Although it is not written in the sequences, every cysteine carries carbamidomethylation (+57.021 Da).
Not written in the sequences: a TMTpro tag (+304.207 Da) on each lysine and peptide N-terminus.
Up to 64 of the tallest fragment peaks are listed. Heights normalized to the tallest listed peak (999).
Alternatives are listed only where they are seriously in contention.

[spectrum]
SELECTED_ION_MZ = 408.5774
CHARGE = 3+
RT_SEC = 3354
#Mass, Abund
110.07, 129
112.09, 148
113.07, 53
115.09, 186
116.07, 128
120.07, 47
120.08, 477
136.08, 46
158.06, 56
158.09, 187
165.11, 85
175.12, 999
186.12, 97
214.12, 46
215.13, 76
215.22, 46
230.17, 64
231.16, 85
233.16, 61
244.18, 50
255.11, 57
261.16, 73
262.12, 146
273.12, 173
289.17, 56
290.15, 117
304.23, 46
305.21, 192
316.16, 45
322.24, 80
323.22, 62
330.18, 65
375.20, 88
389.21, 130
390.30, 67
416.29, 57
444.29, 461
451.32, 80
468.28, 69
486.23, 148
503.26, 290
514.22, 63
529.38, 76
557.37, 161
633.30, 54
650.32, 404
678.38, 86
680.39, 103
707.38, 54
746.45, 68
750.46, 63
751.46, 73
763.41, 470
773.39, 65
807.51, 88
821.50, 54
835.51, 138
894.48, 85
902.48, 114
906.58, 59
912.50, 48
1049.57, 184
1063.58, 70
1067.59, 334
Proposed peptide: RLFNVDR (prob. 0.99)
Mass error: -0.3 ppm
Bonds covered: 6 of 6
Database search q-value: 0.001
Precursor neutral mass: 1222.710 Da
Residues the ladder does not order: none
Assigned peaks:
175.12	y1
290.15	y2
389.21	y3
503.26	y4
650.32	y5
763.41	y6
231.16	b1(2+)
835.51	b4
158.09	y1-NH3
273.12	y2-NH3
486.23	y4-NH3
633.30	y5-NH3
557.37	b2-NH3
807.51	a4
186.12	int(NV-CO)
214.12	int(NV)
233.16	int(LF-CO)
261.16	int(LF)
262.12	int(FN)
375.20	int(LFN)
112.09	Imm-R-NH3
120.08	Imm-F
305.21	cleaved tag

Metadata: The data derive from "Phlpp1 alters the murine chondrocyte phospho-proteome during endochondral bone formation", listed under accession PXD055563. The origin of the sample is Mus musculus. Sample conditions: material: chondrocytes; extract: total protein (unenriched); fraction: 11. Digestion: trypsin. Measured on Orbitrap Fusion Lumos.